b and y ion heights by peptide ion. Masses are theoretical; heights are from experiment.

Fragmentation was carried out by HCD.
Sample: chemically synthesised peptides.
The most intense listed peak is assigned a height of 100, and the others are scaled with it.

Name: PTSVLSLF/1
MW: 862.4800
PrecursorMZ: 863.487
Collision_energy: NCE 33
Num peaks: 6
166.086 10 y1
199.108 26 b2
286.140 49 b3
385.208 100 b4
498.292 32 b5
585.324 28 b6

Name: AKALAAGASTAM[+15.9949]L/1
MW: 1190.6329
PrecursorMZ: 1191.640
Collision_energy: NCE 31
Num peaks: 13
279.137 36 y2
350.174 22 y3
526.335 52 b6
538.254 16 y5
583.356 42 b7
654.393 85 b8
666.313 16 y7
737.350 34 y8
741.425 51 b9
808.387 20 y9
842.473 34 b10
913.510 100 b11
1060.546 26 b12

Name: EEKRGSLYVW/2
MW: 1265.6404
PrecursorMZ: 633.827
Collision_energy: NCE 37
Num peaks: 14
205.097 100 y1
259.092 3 b2
304.166 29 y2
400.717 3 b7^2
482.248 6 b8^2
531.783 3 b9^2
543.289 9 b4
600.310 4 b5
687.342 10 b6
800.426 41 b7
880.468 2 y7
963.489 87 b8
1008.562 3 y8
1062.558 25 b9

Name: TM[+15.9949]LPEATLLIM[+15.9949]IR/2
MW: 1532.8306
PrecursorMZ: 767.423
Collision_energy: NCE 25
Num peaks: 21
175.119 2 y1
249.090 62 b2
288.203 2 y2
362.174 55 b3
435.238 9 y3
548.323 8 y4
586.839 22 y10^2
588.270 2 b5
643.381 27 y11^2
659.307 5 b6
661.407 8 y5
760.355 2 b7
774.491 7 y6
873.439 3 b8
875.538 12 y7
946.575 7 y8
986.523 3 b9
1075.618 4 y9
1099.607 2 b10
1172.671 100 y10
1285.755 17 y11